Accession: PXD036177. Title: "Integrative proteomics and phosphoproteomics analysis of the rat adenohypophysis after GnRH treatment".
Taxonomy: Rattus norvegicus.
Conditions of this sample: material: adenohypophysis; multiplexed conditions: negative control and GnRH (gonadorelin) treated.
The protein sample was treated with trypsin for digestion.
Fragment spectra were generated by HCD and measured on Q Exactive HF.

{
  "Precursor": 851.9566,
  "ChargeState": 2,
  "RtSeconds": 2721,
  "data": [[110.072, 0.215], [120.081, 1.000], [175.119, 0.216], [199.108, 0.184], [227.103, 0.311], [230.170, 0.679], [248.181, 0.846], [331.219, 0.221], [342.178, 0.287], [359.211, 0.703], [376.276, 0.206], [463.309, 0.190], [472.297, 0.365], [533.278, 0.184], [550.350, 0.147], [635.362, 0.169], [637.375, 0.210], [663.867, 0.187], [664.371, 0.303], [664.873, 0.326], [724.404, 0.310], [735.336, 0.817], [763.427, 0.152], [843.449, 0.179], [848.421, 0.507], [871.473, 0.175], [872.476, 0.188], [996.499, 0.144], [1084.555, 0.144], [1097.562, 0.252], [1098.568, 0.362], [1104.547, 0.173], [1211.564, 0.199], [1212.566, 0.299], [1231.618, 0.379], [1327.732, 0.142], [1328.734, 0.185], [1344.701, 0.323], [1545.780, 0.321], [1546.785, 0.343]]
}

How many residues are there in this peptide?
A total of 12 residues.

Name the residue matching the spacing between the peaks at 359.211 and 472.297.
The separation is 113.086, consistent with leucine or isoleucine (L/I) at residue mass 113.084.

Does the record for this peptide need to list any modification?
Yes. The peptide carries the following: a TMT 6/10/11-plex tag on the N-terminus.

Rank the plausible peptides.
[TMT6plex]-EIYQTYGFLPSR (very high, 99%)

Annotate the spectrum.
F immonium (120.081), y(1) (175.119), tag ion (230.170), a(1) (331.219), y(3)-NH3 (342.178), b(1) (359.211), b(2) (472.297), b(3) (635.362), b(4) (763.427), prec-NH3 2+ (843.449), b(7) (1084.555), b(8) (1231.618), b(9) (1344.701)

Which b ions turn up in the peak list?
b1, b2, b3, b4, b7, b8 and b9.

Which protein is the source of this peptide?
Heat shock 70 kDa protein 13 (Hspa13, O35162), residues 270 to 281.